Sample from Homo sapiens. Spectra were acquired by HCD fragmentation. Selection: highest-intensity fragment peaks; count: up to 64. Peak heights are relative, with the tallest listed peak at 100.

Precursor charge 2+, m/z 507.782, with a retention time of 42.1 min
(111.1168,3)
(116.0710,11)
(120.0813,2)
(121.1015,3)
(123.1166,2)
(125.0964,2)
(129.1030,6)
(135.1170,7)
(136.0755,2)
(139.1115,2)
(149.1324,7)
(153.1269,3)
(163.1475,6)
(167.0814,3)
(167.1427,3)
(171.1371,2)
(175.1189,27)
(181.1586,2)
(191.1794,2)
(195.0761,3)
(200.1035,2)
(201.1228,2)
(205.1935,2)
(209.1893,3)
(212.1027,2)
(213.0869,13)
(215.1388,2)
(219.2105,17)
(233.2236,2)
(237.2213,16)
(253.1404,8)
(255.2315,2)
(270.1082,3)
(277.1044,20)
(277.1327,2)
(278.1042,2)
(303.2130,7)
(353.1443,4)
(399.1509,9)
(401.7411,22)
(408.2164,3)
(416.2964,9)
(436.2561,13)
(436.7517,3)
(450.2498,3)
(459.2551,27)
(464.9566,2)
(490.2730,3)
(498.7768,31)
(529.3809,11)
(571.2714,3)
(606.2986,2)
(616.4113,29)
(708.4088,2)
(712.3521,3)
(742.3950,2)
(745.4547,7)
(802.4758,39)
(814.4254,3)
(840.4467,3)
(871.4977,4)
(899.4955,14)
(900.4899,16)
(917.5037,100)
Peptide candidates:
* PN(deam)GESLLKR	0.99
Formula: C43H75N13O15
Intensity explained: 64%
Cleavages seen: 8 of 8
Protein match: Postacrosomal sheath WW domain-binding protein (WBP2NL, Q6ICG8)
Location: 17-25
Protein's organism: Homo sapiens
Precursor neutral mass: 1013.549 Da
Order not fixed by the main ion series: none
Ion assignments: y1 175.1189, y2 303.2130, y3 416.2964, y4 529.3809, y5 616.4113, y6 745.4547, y7 802.4758, y7^2 401.7411, y8 917.5037, y8^2 459.2551, b2 213.0869, b3 270.1082, b4 399.1509, b7 712.3521, b8 840.4467, y8-18 899.4955, y8-18^2 450.2498, b2-18 195.0761, precursor-18^2 498.7768, internal SL 201.1228